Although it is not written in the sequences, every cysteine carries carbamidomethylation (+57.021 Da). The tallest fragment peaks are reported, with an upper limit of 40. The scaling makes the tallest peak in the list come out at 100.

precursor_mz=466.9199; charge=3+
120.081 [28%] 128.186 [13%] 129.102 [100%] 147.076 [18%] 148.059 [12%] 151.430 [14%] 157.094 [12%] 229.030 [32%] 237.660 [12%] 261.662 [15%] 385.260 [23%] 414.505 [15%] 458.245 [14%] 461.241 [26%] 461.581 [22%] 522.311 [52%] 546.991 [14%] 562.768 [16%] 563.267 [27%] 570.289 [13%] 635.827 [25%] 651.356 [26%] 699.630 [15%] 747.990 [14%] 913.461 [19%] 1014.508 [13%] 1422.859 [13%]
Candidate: KKQTDFEHRIP
Chance of being right: 0.99
Elemental formula: C62H99N19O18 | Monoisotopic mass: 1397.7415 Da | Error: -2.6 ppm | Explained intensity: 61% | Taxon: Homo sapiens | Order not fixed by the main ion series: D5-F6, R9-P11
Fragment assignments:
- 120.081: immonium F
- 129.102: b2++
- 261.662: y4++
- 385.260: b3
- 461.241: p-NH3+++
- 522.311: y4
- 562.768: y9-H2O++
- 563.267: y9-NH3++
- 635.827: y10++
- 651.356: y5
- 913.461: y7
- 1014.508: b8

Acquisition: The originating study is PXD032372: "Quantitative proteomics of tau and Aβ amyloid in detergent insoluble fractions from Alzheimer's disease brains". The specimen is from Homo sapiens. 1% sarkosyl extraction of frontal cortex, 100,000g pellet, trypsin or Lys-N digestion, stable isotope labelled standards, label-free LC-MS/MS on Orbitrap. Sample details: material: frontal cortex; clinical group: Alzheimer's disease. Proteins were subjected to digestion with Lys-N. These are HCD spectra acquired on Orbitrap Eclipse.